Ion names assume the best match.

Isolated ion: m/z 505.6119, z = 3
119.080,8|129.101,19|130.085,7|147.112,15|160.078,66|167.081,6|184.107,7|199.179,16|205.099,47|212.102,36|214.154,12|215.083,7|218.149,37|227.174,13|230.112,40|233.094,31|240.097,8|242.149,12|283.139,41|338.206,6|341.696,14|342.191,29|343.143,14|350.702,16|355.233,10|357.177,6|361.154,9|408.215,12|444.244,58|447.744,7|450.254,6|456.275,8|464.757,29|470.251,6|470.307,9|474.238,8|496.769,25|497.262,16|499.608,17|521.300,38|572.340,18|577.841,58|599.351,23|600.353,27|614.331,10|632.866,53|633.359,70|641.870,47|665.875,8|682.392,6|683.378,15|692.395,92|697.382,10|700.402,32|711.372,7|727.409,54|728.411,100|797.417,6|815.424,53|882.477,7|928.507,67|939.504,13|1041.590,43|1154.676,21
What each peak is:
| m/z | ion |
|---|---|
| 147.112 | y1 |
| 218.149 | y2 |
| 444.244 | y4 |
| 572.340 | y5 |
| 350.702 | y6++ |
| 408.215 | y7++ |
| 928.507 | y8 |
| 464.757 | y8++ |
| 1041.590 | y9 |
| 521.300 | y9++ |
| 1154.676 | y10 |
| 577.841 | y10++ |
| 641.870 | y11++ |
| 692.395 | y12++ |
| 233.094 | b2 |
| 361.154 | b3 |
| 474.238 | b4 |
| 700.402 | b6 |
| 815.424 | b7 |
| 129.101 | y1-H2O |
| 130.085 | y1-NH3 |
| 341.696 | y6-H2O++ |
| 342.191 | y6-NH3++ |
| 632.866 | y11-H2O++ |
| 633.359 | y11-NH3++ |
| 215.083 | b2-H2O |
| 343.143 | b3-H2O |
| 682.392 | b6-H2O |
| 683.378 | b6-NH3 |
| 797.417 | b7-H2O |
| 205.099 | a2 |
| 499.608 | precursor-H2O+++ |
| 199.179 | int. LL-CO |
| 212.102 | int. TQ-H2O |
| 214.154 | int. QL-CO |
| 227.174 | int. LL |
| 230.112 | int. TQ |
| 242.149 | int. QL |
| 355.233 | int. QLL |
| 357.177 | int. LDQ |
Call: MTQLLLDQKPEAK - 99%
Modifications: none
Chemical formula: C66H115N17O21S
Theoretical neutral mass: 1513.8174 Da
Mass error: -2.3 ppm
Explained intensity: 70%
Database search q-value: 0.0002
Observed mass: 1513.814 Da

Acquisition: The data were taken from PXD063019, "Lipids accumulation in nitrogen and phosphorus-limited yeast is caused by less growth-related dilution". Organisms in this study: Yarrowia lipolytica and Rhodotorula toruloides. Sample conditions: strain: IFO0880; material: cells; method: label-free data-dependent acquisition, Orbitrap Fusion Lumos. Digestion of the proteins employed trypsin. Fragmentation = HCD.